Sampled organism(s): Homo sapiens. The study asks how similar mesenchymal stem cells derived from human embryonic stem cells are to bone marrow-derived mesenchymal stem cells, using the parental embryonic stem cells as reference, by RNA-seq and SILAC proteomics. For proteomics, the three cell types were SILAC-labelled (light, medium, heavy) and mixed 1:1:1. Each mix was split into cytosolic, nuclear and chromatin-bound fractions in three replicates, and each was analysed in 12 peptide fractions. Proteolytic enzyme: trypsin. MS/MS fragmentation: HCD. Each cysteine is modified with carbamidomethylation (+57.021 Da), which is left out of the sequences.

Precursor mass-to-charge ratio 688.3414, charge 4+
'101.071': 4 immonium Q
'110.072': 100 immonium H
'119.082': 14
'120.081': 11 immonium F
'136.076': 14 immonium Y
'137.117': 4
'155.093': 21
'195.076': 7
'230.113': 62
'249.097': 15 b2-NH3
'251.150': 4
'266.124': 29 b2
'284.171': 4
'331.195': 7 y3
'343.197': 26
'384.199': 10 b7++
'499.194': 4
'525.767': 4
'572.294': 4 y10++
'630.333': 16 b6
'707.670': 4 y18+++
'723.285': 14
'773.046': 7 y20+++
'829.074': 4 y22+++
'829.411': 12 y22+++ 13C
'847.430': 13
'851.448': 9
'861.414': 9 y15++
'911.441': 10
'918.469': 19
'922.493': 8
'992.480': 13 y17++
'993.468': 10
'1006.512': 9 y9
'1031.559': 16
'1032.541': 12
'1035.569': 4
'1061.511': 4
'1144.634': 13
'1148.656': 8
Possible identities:
#1 HQPAPVHYVSFQSEHSAFDRVPSK: 90%
Modifications: none
Elemental formula: C124H180N36O36
Precursor error: +0.1 ppm
Cleavages seen: 8 of 23
Organism: Homo sapiens
Precursor neutral mass: 2749.336 Da